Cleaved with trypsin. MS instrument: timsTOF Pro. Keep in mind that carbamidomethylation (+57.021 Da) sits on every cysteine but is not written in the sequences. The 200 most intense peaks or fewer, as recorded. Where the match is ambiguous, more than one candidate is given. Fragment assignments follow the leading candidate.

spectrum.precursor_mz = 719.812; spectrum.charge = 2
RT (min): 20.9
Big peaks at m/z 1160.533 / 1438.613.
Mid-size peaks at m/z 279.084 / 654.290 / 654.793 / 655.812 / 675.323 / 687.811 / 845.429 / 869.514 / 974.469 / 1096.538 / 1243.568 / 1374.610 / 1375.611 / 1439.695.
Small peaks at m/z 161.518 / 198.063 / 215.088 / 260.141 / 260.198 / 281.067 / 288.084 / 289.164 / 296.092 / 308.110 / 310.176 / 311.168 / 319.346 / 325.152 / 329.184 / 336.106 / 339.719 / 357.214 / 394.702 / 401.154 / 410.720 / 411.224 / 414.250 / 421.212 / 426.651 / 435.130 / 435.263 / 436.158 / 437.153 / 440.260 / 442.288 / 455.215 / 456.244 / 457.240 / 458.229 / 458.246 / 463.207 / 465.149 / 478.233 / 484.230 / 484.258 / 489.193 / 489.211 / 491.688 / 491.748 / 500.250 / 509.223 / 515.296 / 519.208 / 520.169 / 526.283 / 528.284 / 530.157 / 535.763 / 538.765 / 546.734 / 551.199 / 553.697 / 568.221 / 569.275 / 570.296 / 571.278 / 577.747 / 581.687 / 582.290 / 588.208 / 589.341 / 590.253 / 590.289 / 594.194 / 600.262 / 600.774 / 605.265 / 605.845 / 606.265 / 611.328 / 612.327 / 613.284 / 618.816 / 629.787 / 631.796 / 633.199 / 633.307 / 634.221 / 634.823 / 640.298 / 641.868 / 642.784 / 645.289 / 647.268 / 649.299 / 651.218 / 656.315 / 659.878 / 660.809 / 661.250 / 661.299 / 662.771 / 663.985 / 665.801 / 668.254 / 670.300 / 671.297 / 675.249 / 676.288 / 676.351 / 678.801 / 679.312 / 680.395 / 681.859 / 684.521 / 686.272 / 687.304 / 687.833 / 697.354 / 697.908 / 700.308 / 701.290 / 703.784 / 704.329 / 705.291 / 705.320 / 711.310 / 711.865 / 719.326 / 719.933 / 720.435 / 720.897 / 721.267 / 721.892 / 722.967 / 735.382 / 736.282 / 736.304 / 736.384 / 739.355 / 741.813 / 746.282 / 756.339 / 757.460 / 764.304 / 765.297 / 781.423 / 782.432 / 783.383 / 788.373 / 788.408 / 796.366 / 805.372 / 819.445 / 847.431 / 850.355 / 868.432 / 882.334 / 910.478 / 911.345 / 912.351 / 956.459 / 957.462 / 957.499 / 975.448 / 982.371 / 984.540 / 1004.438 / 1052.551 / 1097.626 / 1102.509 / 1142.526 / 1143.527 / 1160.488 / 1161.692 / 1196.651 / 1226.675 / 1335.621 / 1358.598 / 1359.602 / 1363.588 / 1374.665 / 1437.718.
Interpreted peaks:
- 279.084: b2
- 308.110: a3
- 310.176: y2
- 336.106: b3
- 394.702: y6(2+)
- 401.154: b4-CH4SO
- 437.153: a4
- 457.240: y3
- 465.149: b4
- 528.284: y4
- 594.194: b5
- 633.199: b6-H2O
- 645.289: y11-H2O(2+)
- 651.218: b6
- 654.290: y11(2+)
- 654.793: y11(2+) iso1
- 675.323: y5
- 687.811: precursor-CH4SO(2+)
- 736.304: a7
- 746.282: b7-H2O
- 764.304: b7
- 781.423: y7-CH4SO
- 782.432: y7-CH4SO iso1
- 788.408: y6
- 845.429: y7
- 911.345: b8
- 912.351: b8 iso1
- 956.459: y8-H2O
- 957.462: y8-H2O iso1
- 974.469: y8
- 982.371: b9
- 1096.538: y10-CH4SO
- 1142.526: y10-H2O
- 1143.527: y10-H2O iso1
- 1160.533: y10
- 1243.568: y11-CH4SO
- 1438.613: precursor
Call: MM[+15.9949]GEEGIM[+15.9949]AFYK (confidence 85%); M[+15.9949]MGEEGIM[+15.9949]AFYK (confidence 10%)
The peaks do not settle the modification site.
Molecular formula: C62H95N13O20S3 | Theoretical neutral mass: 1437.5978 Da | Share of listed intensity explained: 42% | Order not shown by the fragments: Y11-K12